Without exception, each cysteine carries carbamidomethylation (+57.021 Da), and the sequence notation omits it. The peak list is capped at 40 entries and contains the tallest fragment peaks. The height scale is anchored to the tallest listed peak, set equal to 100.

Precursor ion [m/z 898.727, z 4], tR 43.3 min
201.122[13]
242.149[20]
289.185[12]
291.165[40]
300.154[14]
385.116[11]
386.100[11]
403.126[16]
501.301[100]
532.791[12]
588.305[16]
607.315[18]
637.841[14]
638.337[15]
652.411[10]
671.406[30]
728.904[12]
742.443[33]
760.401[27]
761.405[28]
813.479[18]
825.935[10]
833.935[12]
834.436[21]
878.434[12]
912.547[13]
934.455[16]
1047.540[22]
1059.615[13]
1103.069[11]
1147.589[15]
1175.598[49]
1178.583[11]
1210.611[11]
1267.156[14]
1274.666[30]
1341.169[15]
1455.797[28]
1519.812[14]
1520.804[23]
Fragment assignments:
201.122	int(IS)
242.149	b(2)
291.165	y(3)
501.301	y(5)
588.305	b(10)++
607.315	b(5)
637.841	b(11)++
671.406	y(7)
742.443	y(8)
813.479	y(9)
912.547	y(10)
1047.540	b(9)
1103.069	y(20)++
1175.598	b(10)
1210.611	b(20)++
1267.156	b(21)++
1274.666	b(11)
Putative IDs:
1. IQVEHPITEQVIDYDLIREQIM[+15.9949]VAAGIPISGK, 0.90
Mods: oxidation on M22; Calculated mass: 3590.9018 Da; Matched intensity: 56%; Bond coverage: 14 of 31; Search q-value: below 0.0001; Neutral mass: 3590.879 Da

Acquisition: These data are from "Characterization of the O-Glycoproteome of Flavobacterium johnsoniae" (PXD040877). The specimen is from Flavobacterium johnsoniae UW101. Conditions of this sample: strain: UW101; material: soluble fraction; extract: SDS-PAGE gel bands, trypsin digest. The proteins were cleaved with trypsin. Instrument | Orbitrap Fusion Lumos.